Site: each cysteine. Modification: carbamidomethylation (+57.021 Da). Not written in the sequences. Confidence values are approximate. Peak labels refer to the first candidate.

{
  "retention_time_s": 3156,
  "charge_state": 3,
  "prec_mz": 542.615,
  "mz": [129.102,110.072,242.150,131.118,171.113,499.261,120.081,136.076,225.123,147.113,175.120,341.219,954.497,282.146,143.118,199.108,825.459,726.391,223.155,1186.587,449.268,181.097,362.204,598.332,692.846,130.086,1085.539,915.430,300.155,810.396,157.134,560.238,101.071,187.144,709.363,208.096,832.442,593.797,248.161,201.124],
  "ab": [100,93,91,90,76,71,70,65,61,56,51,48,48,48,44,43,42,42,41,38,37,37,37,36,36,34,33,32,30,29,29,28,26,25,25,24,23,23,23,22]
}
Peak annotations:
y1 147.113
y2 248.161
y3 362.204
y4 499.261
y5 598.332
y6 726.391
y7 825.459
y8 954.497
y9 1085.539
y10 1186.587
y10(2+) 593.797
y12(2+) 692.846
b2 242.150
y1-H2O 129.102
y1-NH3 130.086
y6-NH3 709.363
b2-NH3 225.123
int. PT-CO 171.113
int. PT-H2O 181.097
int. PT 199.108
int. PTT-H2O 282.146
int. PTT 300.155
int. PTTME 560.238
imm(Q) 101.071
imm(H) 110.072
ID: IQPTTMEVQVHNTK
Posterior probability: 99%
Share of listed intensity explained: 65%; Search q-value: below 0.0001; Source protein: Uncharacterized protein (DPMN_094366, A0A9D4R1W3); Observed mass: 1624.823 Da

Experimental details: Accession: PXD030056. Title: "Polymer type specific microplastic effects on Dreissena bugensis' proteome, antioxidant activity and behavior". This sample is of Dreissena rostriformis bugensis origin. Recorded for this sample: material: digestive gland. The digestion used trypsin. The experiment used Q Exactive HF-X as its mass spectrometer.